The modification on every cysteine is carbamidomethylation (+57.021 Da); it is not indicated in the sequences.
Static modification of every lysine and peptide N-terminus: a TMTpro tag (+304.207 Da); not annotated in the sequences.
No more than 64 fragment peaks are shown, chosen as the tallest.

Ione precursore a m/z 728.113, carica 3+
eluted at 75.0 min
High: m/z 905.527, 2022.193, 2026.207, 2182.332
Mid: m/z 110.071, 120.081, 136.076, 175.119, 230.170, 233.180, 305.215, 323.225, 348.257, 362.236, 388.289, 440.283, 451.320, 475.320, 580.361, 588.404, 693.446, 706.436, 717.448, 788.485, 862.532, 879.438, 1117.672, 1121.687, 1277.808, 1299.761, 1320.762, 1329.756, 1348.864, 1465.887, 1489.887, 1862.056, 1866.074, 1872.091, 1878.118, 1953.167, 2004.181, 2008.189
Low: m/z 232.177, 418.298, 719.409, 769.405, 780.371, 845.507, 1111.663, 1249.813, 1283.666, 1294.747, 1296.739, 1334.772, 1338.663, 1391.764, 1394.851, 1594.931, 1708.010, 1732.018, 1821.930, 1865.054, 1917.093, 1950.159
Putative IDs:
1) GLLEAGKPDLEK (0.99)
Modifications: only the fixed ones | Elemental formula: C80[13C]21H171N17[15N]6O28 | Calculated mass: 2181.3191 Da | Matched intensity: 41% | Cleavages seen: 10 of 11 | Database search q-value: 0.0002 | Observed mass: 2181.317 Da | Residues the ladder does not order: P8-D9
Peak assignments:
ion	m/z
intact tag	305.22
b1	362.24
y1	451.32
b2	475.32
y2	580.36
b3	588.40
y3	693.45
b4	717.45
b5	788.49
b6	845.51
y5	905.53
a7	1249.81
b7	1277.81
y7	1394.85
y8	1465.89
b9	1489.89
y9	1594.93
y10	1708.01
b11	1732.02
precursor	2182.33

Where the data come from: Origin (species): Rattus norvegicus. Digestion enzyme: trypsin. For these measurements the instrument was Q Exactive HF.